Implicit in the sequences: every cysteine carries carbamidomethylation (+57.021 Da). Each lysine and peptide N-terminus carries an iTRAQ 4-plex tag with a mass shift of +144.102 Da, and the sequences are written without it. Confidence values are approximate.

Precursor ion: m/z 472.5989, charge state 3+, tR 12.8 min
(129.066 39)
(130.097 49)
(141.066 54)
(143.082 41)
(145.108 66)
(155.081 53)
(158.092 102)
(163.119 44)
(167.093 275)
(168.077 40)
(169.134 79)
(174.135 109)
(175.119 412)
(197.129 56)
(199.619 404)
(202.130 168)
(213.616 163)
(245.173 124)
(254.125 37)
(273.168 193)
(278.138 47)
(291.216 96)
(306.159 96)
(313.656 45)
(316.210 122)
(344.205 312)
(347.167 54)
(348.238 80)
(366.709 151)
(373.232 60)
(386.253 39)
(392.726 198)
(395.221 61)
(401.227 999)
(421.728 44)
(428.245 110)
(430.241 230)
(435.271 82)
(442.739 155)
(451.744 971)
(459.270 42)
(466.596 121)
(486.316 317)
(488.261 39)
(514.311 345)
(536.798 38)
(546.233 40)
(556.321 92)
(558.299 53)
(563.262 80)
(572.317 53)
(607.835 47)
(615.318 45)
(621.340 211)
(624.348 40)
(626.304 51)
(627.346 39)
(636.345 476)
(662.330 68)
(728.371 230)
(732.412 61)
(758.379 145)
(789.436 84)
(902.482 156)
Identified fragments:
internal AG	129.07
internal AA	143.08
cleaved tag	145.11
y1-NH3	158.09
a1	174.14
y1	175.12
b1	202.13
a2	245.17
b2	273.17
a3	316.21
b3	344.21
y3	347.17
y5++	366.71
a4	373.23
internal P[Oxidation]K	386.25
y6++	395.22
b4	401.23
y7-H2O++	442.74
y7++	451.74
parent-H2O+++	466.60
a5	486.32
b5	514.31
y9++	536.80
internal P[Oxidation]GP[Oxidation]K	556.32
internal P[Oxidation]KGD	558.30
y10++	572.32
y11++	607.84
b11++	621.34
internal P[Oxidation]GP[Oxidation]KGD	728.37
y5	732.41
y6	789.44
y7	902.48
Interpretation: GAAGLP[Oxidation]GP[Oxidation]KGDR
Probability correct: 0.90
PTMs: oxidation on P6 and oxidation on P8 | Molecular formula: C54[13C]6H102N18[15N]2O19 | Theoretical neutral mass: 1414.7772 Da | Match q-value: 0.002 | Organism: Homo sapiens | Precursor neutral mass: 1414.775 Da | Order not shown by the fragments: P8-K9, G10-D11

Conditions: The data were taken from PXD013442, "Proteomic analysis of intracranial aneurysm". Derived from Homo sapiens. Recorded for this sample: material: brain vessel tissue; groups in itraq mix: control and three intracranial aneurysm subgroups (pooled). Proteolysis: trypsin. Run on LTQ Orbitrap, fragmented with HCD.